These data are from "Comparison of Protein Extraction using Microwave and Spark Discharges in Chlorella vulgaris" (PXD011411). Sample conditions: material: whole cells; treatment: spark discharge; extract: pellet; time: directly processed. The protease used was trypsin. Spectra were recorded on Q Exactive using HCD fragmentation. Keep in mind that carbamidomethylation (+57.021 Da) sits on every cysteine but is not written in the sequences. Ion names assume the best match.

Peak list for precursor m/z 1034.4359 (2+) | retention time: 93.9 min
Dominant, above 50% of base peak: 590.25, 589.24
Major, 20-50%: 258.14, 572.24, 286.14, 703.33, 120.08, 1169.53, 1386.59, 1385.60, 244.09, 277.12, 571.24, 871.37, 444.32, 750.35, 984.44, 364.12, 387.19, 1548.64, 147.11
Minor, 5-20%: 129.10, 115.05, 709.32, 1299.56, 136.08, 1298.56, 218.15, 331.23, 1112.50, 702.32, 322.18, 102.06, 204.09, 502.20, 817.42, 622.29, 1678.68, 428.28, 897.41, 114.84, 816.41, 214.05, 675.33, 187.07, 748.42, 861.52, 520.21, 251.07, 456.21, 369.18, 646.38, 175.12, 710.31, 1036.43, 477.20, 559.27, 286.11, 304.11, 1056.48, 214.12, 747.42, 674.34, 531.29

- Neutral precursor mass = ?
  Evaluating 2 × (m/z − 1.00728) gives 2066.857 Da.

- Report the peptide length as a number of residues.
  Number of residues: 20.

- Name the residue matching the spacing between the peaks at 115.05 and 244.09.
  The spacing comes out at 129.04. That corresponds to glutamate (E), residue mass 129.04.

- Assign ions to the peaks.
  322.18 → y(2) +RF
622.29 → y(5) +GQD
750.35 → y(7) +GA
897.41 → y(8) +F
984.44 → y(9) +S
1112.50 → y(11) +GA
1169.53 → y(12) +G
1298.56 → y(13) +E
1385.60 → y(14) +S
1548.64 → y(15) +Y
115.05 → b(2) +GG
244.09 → b(3) +E
520.21 → b(5) +FE
675.33 → y(6)-H2O
502.20 → b(5)-H2O
102.06 → E immonium
120.08 → F immonium
136.08 → Y immonium
1299.56 → y(13) 13C

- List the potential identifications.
  GGEFEYSEGGASFGAGQDRF
How sure: 99%

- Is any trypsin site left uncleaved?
  It contains 1, located after R19.

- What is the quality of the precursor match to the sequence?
  Theoretical m/z = 1034.4376, thus error = -1.6 ppm.

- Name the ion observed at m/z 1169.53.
  m/z 1169.53: y(12), the last 12 residues (GGASFGAGQDRF), charge 1+.

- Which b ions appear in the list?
  b2, b3 and b5.